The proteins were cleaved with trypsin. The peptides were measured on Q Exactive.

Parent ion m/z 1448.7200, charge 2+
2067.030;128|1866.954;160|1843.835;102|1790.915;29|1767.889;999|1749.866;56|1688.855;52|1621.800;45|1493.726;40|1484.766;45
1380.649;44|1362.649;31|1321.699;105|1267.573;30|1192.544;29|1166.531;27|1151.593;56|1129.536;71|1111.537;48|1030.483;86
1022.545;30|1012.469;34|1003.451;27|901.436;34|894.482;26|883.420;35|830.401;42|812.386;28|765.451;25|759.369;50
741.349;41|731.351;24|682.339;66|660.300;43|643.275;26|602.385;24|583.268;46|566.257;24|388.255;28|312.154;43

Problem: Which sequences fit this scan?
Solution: VFSNPDVAAEVPWYGIEQEYTLLQK (confidence 99%)

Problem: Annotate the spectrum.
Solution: y3 +LQK 388.255, y5 +TL 602.385, y6 +Y 765.451, y7 +E 894.482, y8 +Q 1022.545, y9 +E 1151.593, y11 +GI 1321.699, y12 +Y 1484.766, y14 +PW 1767.889, y15 +V 1866.954, y17 +AE 2067.030, b6 660.300, b7 +V 759.369, b8 +A 830.401, b9 +A 901.436, b10 +E 1030.483, b11 +V 1129.536, y14-H2O 1749.866, b6-NH3 643.275, b7-H2O 741.349, b8-H2O 812.386, b9-H2O 883.420, b10-H2O 1012.469, b11-H2O 1111.537, int. PDV 312.154, int. PDVAAE 583.268

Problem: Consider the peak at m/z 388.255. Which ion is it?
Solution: Ion: y3. m/z: 388.255. Corresponds to the last 3 residues (LQK), charge 1+.

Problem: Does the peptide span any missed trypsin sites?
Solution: Missed sites: 0.

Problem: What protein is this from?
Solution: Glutamine synthetase cytosolic isozyme 1-1 (GLN1-1, Q56WN1), residues 113 to 137; it is shared, with other genes numbering 2.